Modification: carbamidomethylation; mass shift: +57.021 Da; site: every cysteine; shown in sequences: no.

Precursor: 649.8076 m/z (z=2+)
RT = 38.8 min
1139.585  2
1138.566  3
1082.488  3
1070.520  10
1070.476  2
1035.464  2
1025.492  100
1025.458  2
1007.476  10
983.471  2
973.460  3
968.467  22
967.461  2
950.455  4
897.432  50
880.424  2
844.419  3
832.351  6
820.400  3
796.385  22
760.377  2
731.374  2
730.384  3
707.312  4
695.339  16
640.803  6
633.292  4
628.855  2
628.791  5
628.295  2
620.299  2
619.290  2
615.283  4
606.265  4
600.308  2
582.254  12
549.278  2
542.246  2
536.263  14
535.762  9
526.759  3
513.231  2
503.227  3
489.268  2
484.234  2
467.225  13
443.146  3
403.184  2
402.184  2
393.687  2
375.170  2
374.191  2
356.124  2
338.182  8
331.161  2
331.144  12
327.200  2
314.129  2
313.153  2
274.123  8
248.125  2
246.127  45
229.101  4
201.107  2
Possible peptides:
  CIGATTLDEYR (prob. 99%)
Calculated monoisotopic mass: 1297.5973 Da
Mass error: +2.6 ppm
Intensity explained: 71%
Backbone bonds with an ion: 9 of 10
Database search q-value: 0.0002
Residues the ladder does not order: Y10-R11
Interpreted peaks:
1139.585  2 unassigned
1138.566  3 y10
1082.488  3 unassigned
1070.520  10 unassigned
1070.476  2 unassigned
1035.464  2 unassigned
1025.492  100 y9
1025.458  2 unassigned
1007.476  10 y9-H2O
983.471  2 unassigned
973.460  3 unassigned
968.467  22 y8
967.461  2 unassigned
950.455  4 y8-H2O
897.432  50 y7
880.424  2 unassigned
844.419  3 unassigned
832.351  6 unassigned
820.400  3 unassigned
796.385  22 y6
760.377  2 unassigned
731.374  2 unassigned
730.384  3 unassigned
707.312  4 unassigned
695.339  16 y5
640.803  6 p-H2O(2+)
633.292  4 unassigned
628.855  2 unassigned
628.791  5 unassigned
628.295  2 unassigned
620.299  2 unassigned
619.290  2 unassigned
615.283  4 unassigned
606.265  4 unassigned
600.308  2 unassigned
582.254  12 y4
549.278  2 unassigned
542.246  2 unassigned
536.263  14 unassigned
535.762  9 unassigned
526.759  3 unassigned
513.231  2 unassigned
503.227  3 b5
489.268  2 unassigned
484.234  2 unassigned
467.225  13 y3
443.146  3 unassigned
403.184  2 unassigned
402.184  2 b4
393.687  2 unassigned
375.170  2 unassigned
374.191  2 unassigned
356.124  2 unassigned
338.182  8 y2
331.161  2 int GATT
331.144  12 b3
327.200  2 unassigned
314.129  2 unassigned
313.153  2 unassigned
274.123  8 b2
248.125  2 unassigned
246.127  45 a2
229.101  4 unassigned
201.107  2 unassigned

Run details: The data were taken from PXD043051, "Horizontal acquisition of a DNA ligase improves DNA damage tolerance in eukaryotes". Biological source: Adineta vaga. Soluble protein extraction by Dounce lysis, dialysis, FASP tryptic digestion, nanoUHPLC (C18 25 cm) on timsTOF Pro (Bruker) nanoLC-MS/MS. Sample details: material: whole animal soluble protein extract. The digestion used trypsin. MS/MS acquired on timsTOF Pro.